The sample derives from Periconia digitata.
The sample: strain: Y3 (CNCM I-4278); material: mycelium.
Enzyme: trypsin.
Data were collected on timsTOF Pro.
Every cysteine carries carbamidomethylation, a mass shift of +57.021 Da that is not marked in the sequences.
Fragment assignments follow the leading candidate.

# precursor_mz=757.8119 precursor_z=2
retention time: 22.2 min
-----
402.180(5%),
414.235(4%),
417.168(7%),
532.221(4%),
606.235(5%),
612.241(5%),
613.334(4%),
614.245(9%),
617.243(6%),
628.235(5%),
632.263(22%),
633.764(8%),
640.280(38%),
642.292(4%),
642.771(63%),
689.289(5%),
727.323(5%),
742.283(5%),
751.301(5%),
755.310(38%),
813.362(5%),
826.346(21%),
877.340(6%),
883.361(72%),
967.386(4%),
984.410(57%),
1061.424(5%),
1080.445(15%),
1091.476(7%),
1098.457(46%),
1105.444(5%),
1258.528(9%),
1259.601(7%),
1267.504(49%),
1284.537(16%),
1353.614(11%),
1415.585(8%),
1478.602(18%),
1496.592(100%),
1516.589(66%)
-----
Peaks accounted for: y5+ at 640.28; y6+ at 755.31; y7+ at 826.35; y8+ at 883.36; y9+ at 984.41; y10+ at 1098.46; y11+ at 1284.54; y11++ at 642.77; b5+ at 632.26; b6+ at 689.29; y9-NH3+ at 967.39; y10-H2O+ at 1080.45; y11-NH3+ at 1267.50; y11-H2O++ at 633.76; b10-H2O+ at 1061.42
Proposed peptides:
1. TEWNTGADGFCTR (0.99)
Formula: C63H91N19O23S
Theoretical neutral mass: 1513.6256 Da
Taxon: Periconia digitata
Precursor neutral mass: 1513.609 Da
Specificity: one end was not made by the enzyme
Residues whose order the peaks leave open: T1-E2, G9-R13